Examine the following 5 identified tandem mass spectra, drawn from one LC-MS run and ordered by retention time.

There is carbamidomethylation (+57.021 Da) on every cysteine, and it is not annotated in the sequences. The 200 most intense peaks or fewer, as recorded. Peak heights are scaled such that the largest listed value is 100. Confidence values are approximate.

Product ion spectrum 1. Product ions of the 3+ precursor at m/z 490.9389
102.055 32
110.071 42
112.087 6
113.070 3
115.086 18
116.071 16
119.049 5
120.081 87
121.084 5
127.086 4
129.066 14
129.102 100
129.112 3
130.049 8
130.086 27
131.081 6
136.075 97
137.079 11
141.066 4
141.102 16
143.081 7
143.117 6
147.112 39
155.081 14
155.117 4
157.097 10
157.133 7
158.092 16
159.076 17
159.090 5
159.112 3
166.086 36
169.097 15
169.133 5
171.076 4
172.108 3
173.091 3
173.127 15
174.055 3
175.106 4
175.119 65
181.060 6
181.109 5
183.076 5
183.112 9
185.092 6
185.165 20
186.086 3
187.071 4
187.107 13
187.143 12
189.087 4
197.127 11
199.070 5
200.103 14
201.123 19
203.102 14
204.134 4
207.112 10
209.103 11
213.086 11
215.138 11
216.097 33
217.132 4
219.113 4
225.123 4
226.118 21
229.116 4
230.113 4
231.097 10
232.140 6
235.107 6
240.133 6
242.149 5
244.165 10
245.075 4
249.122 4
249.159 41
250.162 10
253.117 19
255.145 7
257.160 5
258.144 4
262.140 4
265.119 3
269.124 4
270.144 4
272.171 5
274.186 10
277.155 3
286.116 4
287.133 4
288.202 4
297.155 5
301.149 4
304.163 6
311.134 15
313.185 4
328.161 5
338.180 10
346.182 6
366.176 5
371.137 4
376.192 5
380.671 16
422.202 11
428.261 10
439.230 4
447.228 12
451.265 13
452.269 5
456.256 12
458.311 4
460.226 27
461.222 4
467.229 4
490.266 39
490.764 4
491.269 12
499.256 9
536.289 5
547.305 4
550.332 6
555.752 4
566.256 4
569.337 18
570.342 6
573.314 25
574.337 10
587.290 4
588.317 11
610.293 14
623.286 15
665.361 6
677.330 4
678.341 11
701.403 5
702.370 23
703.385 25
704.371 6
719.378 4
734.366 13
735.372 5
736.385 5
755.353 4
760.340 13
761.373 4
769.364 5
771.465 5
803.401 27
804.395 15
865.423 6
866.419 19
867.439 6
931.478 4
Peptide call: KQAQLVTEINNGR
Reliability: secure, 99%
Competing matches: nothing close
Ions assigned: 102.055 imm(E), 112.087 imm(R-NH3), 120.081 b(2)-H2O++, 129.112 imm(R), 158.092 y(1)-NH3, 175.119 y(1), 232.140 y(2), 240.133 b(2)-NH3, 257.160 b(2), 346.182 y(3), 428.261 a(4), 439.230 b(4)-NH3, 456.256 b(4), 460.226 y(4), 569.337 b(5), 570.342 b(5) 13C, 573.314 y(5), 803.401 y(7)

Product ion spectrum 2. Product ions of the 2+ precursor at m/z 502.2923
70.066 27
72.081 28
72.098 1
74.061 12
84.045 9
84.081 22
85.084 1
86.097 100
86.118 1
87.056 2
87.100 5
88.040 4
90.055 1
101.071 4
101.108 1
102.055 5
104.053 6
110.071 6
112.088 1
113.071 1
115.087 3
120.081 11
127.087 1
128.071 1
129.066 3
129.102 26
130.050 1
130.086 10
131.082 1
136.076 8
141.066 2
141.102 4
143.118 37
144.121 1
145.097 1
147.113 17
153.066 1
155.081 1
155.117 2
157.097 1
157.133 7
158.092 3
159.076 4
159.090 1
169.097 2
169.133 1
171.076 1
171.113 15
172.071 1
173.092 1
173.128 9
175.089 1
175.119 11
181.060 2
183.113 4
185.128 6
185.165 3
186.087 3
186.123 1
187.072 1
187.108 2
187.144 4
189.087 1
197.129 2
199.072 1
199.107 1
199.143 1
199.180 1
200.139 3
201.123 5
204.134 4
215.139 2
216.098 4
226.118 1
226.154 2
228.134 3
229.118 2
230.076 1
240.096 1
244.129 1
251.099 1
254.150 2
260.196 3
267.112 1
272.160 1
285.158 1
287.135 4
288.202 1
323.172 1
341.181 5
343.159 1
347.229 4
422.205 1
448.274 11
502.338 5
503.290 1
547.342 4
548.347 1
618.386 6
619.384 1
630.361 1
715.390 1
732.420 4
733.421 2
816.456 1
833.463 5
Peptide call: GLTNAVTSIK
Reliability: secure, 99%
Competing matches: nothing close
Ions assigned: 72.081 imm(V), 74.061 imm(T), 84.081 imm(K-NH3), 85.084 imm(K-NH3) 13C, 86.097 imm(L/I), 87.056 imm(N), 87.100 imm(L/I) 13C, 101.108 imm(K), 129.102 y(1)-H2O, 130.086 y(1)-NH3, 143.118 a(2), 144.121 a(2) 13C, 147.113 y(1), 158.092 int(NA-CO), 171.076 int(TS-H2O), 171.113 b(2), 173.128 int(VT-CO), 183.113 int(VT-H2O), 186.087 int(NA), 187.144 int(LT-CO), 189.087 int(TS), 197.129 int(LT-H2O), 201.123 int(VT), 215.139 int(LT), 216.098 int(TN), 254.150 b(3)-H2O, 260.196 y(2), 272.160 b(3), 285.158 int(NAV), 287.135 int(TNA), 347.229 y(3), 448.274 y(4), 547.342 y(5), 548.347 y(5) 13C, 618.386 y(6), 619.384 y(6) 13C, 715.390 y(7)-NH3, 732.420 y(7), 733.421 y(7) 13C, 816.456 y(8)-NH3, 833.463 y(8)

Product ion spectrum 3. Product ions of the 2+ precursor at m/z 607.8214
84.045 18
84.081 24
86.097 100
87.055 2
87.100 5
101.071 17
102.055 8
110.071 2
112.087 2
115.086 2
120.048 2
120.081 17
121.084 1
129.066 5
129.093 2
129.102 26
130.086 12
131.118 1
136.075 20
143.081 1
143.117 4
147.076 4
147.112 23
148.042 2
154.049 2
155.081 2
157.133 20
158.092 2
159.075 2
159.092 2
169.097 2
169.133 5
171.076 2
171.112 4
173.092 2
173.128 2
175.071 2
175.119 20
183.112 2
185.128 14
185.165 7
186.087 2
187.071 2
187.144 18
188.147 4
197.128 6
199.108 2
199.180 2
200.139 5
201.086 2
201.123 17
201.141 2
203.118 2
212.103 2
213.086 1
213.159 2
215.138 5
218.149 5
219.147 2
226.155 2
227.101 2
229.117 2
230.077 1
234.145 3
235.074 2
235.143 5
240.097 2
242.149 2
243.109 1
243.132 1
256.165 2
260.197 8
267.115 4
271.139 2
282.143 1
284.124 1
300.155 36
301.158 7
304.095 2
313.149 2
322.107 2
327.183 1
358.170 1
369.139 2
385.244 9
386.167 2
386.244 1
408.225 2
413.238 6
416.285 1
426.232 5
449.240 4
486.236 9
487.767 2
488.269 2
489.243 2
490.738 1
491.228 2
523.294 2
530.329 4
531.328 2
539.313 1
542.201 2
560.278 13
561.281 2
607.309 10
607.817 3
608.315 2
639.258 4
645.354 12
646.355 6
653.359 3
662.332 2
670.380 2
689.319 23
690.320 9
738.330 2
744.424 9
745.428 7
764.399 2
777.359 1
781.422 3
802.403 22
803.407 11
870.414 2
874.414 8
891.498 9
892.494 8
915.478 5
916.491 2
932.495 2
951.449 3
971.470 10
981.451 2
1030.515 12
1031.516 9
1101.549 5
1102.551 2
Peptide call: IADIIEANAER
Reliability: secure, 99%
Competing matches: nothing close
Ions assigned: 84.045 imm(E-H2O), 86.097 imm(L/I), 87.055 imm(N), 87.100 imm(L/I) 13C, 102.055 imm(E), 112.087 imm(R-NH3), 157.133 a(2), 158.092 y(1)-NH3, 175.119 y(1), 185.128 b(2), 282.143 b(3)-H2O, 300.155 b(3), 301.158 b(3) 13C, 358.170 y(3)-NH3, 385.244 a(4), 386.167 int(EANA), 386.244 a(4) 13C, 413.238 b(4), 449.240 y(8)-H2O++, 489.243 y(4), 560.278 y(5), 561.281 y(5) 13C, 607.817 parent++, 608.315 parent++ 13C, 689.319 y(6), 690.320 y(6) 13C, 802.403 y(7), 803.407 y(7) 13C, 915.478 y(8), 1030.515 y(9), 1031.516 y(9) 13C, 1101.549 y(10), 1102.551 y(10) 13C

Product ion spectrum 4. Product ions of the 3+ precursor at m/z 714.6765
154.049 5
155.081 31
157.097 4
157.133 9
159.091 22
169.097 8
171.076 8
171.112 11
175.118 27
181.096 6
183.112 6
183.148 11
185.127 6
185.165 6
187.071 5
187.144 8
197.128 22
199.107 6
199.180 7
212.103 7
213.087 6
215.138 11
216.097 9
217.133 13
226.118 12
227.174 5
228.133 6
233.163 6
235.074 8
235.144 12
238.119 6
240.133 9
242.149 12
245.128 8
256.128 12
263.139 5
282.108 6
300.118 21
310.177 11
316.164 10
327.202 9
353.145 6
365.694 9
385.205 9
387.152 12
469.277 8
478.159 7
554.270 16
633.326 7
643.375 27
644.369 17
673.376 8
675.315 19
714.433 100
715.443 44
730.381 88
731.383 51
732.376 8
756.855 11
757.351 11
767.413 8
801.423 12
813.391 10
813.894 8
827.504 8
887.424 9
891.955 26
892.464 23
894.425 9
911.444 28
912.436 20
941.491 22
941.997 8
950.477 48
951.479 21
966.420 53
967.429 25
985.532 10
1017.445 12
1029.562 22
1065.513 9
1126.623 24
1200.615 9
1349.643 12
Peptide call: GPTNFLYGPTKPDEEWYK
Reliability: probable, 90%
Competing matches: nothing close
Ions assigned: 155.081 b(2), 159.091 imm(W), 228.133 a(3), 238.119 b(3)-H2O, 256.128 b(3), 310.177 y(2), 353.145 b(4)-NH3, 675.315 y(11)++, 756.855 y(12)++, 757.351 y(12)++ 13C, 813.391 y(13)++, 813.894 y(13)++ 13C, 966.420 y(7), 967.429 y(7) 13C, 1349.643 y(11)

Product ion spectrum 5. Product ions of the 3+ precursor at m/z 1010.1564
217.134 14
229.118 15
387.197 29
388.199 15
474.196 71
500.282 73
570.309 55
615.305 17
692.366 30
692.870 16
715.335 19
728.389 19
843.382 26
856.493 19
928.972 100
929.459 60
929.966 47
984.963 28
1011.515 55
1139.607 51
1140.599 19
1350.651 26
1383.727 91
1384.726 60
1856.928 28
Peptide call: EVTPSSGSDALQPGGFDPFPADKLDIPDR
Reliability: probable, 90%
Competing matches: nothing close
Ions assigned: 229.118 b(2), 387.197 y(3), 388.199 y(3) 13C, 474.196 int(PGGFD), 500.282 y(4), 570.309 y(10)++, 615.305 y(5), 692.366 y(12)++, 692.870 y(12)++ 13C, 728.389 y(6), 856.493 y(7), 928.972 y(17)++, 1139.607 y(10), 1383.727 y(12), 1384.726 y(12) 13C, 1856.928 y(17)

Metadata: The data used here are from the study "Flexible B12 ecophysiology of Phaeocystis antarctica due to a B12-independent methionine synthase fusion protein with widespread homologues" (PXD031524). The sample was obtained from Phaeocystis antarctica. The study examines how the Antarctic haptophyte Phaeocystis antarctica responds to a matrix of iron and vitamin B12 conditions, testing whether it requires B12. Cultures were analysed by label-free shotgun proteomics with proteogenomics, which detected a B12-independent methionine synthase fusion protein (MetE-fusion). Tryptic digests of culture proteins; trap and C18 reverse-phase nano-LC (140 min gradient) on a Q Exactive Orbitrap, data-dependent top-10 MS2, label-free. The peptides come from proteins digested with trypsin. The spectra were recorded on Q Exactive.